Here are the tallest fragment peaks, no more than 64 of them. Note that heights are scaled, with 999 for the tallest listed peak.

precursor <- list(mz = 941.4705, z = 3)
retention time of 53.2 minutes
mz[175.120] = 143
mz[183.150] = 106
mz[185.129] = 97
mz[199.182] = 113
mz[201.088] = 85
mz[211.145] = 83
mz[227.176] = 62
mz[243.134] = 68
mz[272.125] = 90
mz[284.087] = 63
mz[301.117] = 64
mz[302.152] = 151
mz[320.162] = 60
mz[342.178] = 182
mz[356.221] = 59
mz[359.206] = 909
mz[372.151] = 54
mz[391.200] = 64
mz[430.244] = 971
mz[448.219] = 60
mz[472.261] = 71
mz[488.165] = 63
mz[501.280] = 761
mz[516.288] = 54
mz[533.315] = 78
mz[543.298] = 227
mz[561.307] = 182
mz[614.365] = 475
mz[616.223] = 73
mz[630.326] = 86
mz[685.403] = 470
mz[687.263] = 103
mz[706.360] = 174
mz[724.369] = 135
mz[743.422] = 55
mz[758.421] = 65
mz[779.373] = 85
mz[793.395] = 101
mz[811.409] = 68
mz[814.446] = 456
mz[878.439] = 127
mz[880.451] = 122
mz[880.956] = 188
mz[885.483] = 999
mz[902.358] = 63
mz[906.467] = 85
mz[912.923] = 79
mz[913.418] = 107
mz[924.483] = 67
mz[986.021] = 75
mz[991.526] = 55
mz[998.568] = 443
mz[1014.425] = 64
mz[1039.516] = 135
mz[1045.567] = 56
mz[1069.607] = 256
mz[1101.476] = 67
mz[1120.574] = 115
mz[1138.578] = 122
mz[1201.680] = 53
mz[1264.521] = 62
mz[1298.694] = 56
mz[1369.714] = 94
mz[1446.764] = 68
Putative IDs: {"ATFAGLYSLDVGEEGDQAIAEALAAPSR": 0.99}
Modifications: none | Chemical formula: C123H192N32O44 | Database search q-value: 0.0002 | Organism: Homo sapiens | Measured neutral mass: 2821.390 Da
Matched peaks: 175.120 (y1), 185.129 (int(AI)), 201.088 (int(AE)), 272.125 (int(DVG)), 301.117 (int(GDQ)), 302.152 (b3-H2O), 320.162 (b3), 342.178 (y3-NH3), 359.206 (y3), 372.151 (int(GDQA)), 391.200 (b4), 430.244 (y4), 448.219 (b5), 501.280 (y5), 533.315 (a6), 543.298 (b6-H2O), 561.307 (b6), 614.365 (y6), 685.403 (y7), 706.360 (b7-H2O), 724.369 (b7), 793.395 (b8-H2O), 811.409 (b8), 814.446 (y8), 885.483 (y9), 924.483 (b9), 998.568 (y10), 1039.516 (b10), 1069.607 (y11), 1120.574 (b11-H2O), 1138.578 (b11), 1369.714 (y14)

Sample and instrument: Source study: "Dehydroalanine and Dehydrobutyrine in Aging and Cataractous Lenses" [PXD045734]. The biological source of the sample is Homo sapiens. Conditions of this sample: material: lens fiber cells; extract: urea-insoluble fraction; lens region: inner nucleus. Proteolysis: trypsin. Peptides were fragmented with HCD and the spectra were recorded on Q Exactive.